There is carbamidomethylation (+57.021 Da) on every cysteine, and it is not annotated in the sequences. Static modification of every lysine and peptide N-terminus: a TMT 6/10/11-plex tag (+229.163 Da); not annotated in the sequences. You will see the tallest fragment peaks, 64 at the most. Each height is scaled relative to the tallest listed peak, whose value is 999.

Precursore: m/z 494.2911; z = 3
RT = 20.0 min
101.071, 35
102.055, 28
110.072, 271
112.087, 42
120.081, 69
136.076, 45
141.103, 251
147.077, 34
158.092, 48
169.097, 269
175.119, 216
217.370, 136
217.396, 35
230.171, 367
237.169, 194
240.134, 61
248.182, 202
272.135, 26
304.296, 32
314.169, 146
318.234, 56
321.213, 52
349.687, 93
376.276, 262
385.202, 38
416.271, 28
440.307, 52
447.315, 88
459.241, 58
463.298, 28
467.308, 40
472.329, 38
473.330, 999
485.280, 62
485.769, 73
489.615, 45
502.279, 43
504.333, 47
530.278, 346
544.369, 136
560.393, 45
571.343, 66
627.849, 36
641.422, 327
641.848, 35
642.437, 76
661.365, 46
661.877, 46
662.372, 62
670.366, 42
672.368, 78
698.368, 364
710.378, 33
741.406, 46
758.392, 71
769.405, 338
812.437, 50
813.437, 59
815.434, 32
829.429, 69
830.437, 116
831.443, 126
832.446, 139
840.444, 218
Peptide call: DNAPAAAPAPK
Match probability: 0.99
Mods: only the fixed ones | Molecular formula: C60[13C]8H111N15[15N]2O19 | Calculated mass: 1479.8451 Da | Error: +4.3 ppm | Bond coverage: 8 of 10 | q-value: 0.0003 | Species: Rattus norvegicus | Precursor neutral mass: 1479.851 Da | Order taken from the database: D1-N2, P4-A5
Assignments:
y2	473.330
cleaved tag	230.171
b5	698.368
b3	530.278
b6	769.405
y4	641.422
internal AP	169.097
y1	376.276
internal AP-CO	141.103
b7	840.444
y2^2	237.169
y3	544.369
internal APA	240.134
b2	459.241
y4^2	321.213
a6	741.406
a3	502.279

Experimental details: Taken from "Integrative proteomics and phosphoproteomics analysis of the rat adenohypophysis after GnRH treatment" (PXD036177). Species: Rattus norvegicus. Experimental condition: material: adenohypophysis; multiplexed conditions: negative control and GnRH (gonadorelin) treated. Digest: trypsin. How were the spectra acquired? On Q Exactive HF, using HCD.